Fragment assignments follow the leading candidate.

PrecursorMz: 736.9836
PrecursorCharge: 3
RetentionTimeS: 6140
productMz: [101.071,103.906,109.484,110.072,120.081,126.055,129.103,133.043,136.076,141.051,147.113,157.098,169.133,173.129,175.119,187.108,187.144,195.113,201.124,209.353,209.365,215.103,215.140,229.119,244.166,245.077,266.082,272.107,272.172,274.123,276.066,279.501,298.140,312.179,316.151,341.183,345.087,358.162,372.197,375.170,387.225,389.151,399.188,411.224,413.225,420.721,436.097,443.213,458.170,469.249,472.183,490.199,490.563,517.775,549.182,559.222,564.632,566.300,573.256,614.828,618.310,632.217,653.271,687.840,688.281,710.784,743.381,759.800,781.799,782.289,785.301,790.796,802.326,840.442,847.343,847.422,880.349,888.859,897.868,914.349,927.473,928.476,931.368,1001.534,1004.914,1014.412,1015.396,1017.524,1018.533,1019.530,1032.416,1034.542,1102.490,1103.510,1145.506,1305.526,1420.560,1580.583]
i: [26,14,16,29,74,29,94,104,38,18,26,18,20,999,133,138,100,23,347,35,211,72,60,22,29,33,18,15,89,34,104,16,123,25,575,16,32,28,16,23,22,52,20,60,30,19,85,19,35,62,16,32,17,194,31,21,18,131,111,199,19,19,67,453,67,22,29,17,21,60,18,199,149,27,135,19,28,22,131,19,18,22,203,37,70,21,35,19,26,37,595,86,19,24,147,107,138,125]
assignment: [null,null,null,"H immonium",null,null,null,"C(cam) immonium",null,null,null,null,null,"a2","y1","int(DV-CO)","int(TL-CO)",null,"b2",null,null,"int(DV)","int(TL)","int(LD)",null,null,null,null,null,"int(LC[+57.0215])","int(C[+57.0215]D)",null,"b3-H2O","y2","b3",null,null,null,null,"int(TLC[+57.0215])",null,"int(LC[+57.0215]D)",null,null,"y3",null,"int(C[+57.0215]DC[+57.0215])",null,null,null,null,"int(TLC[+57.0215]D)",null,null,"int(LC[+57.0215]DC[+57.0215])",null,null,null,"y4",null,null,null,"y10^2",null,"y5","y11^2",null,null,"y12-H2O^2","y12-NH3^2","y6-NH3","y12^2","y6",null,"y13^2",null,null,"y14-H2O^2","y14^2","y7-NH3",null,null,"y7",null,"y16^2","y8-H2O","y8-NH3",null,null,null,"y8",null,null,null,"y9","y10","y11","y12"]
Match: SLDVTLC[+57.0215]DC[+57.0215]ITENDC[+57.0215]THR
Assignment confidence: 99%
Alternative assignments: -
Precursor error: +2.0 ppm
Matched intensity: 68%
Observed mass: 2207.929 Da

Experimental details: The sample was sourced from Homo sapiens. Sample conditions: material: stimulated saliva; extract: LysC and trypsin digest; method: nano-LC C18 reversed phase, Q Exactive HF, top12 DDA HCD. The fragmentation method was HCD.